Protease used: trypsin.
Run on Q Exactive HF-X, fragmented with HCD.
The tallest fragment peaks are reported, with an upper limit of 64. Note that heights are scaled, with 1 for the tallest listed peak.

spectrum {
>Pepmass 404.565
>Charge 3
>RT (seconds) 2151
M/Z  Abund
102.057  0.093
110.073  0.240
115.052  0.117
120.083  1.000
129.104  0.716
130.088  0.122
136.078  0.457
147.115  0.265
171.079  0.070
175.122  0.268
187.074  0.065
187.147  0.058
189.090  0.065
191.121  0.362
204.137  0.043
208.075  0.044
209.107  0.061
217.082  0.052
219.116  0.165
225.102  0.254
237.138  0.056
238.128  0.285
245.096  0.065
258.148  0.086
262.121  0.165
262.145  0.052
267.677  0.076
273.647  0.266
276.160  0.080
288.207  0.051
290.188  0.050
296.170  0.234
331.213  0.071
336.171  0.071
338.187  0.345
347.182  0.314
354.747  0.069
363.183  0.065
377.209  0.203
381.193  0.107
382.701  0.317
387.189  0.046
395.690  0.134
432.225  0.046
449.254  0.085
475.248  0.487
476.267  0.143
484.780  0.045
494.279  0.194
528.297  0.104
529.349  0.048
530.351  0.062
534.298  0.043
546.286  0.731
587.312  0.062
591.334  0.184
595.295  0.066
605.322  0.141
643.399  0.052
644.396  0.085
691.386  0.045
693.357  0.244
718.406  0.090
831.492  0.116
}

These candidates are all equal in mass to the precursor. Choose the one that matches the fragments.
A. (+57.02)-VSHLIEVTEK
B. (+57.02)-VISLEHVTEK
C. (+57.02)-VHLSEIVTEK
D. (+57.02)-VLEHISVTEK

Candidate A.

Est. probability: 85%
What each peak is: 102.057 imm(E); 110.073 imm(H); 129.104 a1; 130.088 y1-NH3; 147.115 y1; 258.148 y2-H2O; 276.160 y2; 338.187 SHL internal; 363.183 b3-H2O; 377.209 y3; 381.193 b3; 476.267 b4-H2O; 484.780 y8++; 494.279 b4; 528.297 y9++; 587.312 y5-H2O; 605.322 y5; 718.406 y6; 831.492 y7